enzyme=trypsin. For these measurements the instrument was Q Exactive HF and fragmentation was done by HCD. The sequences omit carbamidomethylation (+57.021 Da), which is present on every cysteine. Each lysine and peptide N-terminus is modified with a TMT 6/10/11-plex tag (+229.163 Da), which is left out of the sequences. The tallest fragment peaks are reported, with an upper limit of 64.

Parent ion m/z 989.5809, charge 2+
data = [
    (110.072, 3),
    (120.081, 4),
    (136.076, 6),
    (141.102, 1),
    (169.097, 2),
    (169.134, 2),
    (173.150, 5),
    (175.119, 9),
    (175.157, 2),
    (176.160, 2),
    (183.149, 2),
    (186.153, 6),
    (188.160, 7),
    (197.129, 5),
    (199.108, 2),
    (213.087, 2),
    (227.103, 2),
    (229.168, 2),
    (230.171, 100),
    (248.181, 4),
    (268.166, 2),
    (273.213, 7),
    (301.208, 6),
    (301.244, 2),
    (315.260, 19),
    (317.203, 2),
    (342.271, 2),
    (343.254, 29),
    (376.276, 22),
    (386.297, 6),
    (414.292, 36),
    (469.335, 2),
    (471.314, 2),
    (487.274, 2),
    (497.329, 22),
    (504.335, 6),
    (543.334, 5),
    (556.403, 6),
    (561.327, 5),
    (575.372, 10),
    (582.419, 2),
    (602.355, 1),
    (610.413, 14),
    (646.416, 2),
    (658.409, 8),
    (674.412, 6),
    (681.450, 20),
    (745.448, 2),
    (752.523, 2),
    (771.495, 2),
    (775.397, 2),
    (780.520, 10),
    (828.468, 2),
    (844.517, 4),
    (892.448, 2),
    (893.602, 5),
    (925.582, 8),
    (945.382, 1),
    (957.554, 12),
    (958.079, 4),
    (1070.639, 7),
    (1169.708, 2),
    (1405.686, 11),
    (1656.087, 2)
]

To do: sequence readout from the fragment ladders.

The precursor ion (m/z 989.5809, charge 2+) has a neutral mass of 1977.147 Da.

y ions in order from the C-terminus, measured from water plus a proton (19.018):
y1 376.276: +357.258 = K(+229.16)
y2 504.335: +128.059 = Q
y3 575.372: +71.037 = A
What is left from the last y ion to MH+: 1402.78 = an unread stretch

b-ion ladder, read starting at the N-terminus, from a single proton (1.007):
b1 343.254: +342.247 = L/I with the terminal +229.16
b2 414.292: +71.038 = A
b3 561.327: +147.035 = M(+15.99)
b4 674.412: +113.085 = L/I
b5 745.448: +71.036 = A
b6 844.517: +99.069 = V

The complement of y 575.372 lies 559.27 from b 844.517: an unread stretch

These singly charged ions give only part of the sequence: LAM[Oxidation]LAV<559.27>AQK. Read L as L or I.

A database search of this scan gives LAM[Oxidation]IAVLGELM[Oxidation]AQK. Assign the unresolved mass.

559.27 = LGELM[Oxidation] (calculated 559.268)
Total: 1977.141 Da calculated, 1977.147 Da from the precursor.

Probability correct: 99%
Annotated peaks: {"230.171": "whole tag", "414.292": "b2", "343.254": "b1", "497.329": "b3-CH4SO", "376.276": "y1", "681.450": "b5-CH4SO", "315.260": "a1", "610.413": "b4-CH4SO", "957.554": "y7-CH4SO", "780.520": "b6-CH4SO", "575.372": "y3", "658.409": "y4-CH4SO", "1070.639": "y8-CH4SO", "504.335": "y2", "386.297": "a2", "674.412": "b4", "561.327": "b3", "893.602": "b7-CH4SO", "844.517": "b6", "1169.708": "y9-CH4SO", "771.495": "y5-CH4SO", "646.416": "a4", "745.448": "b5"}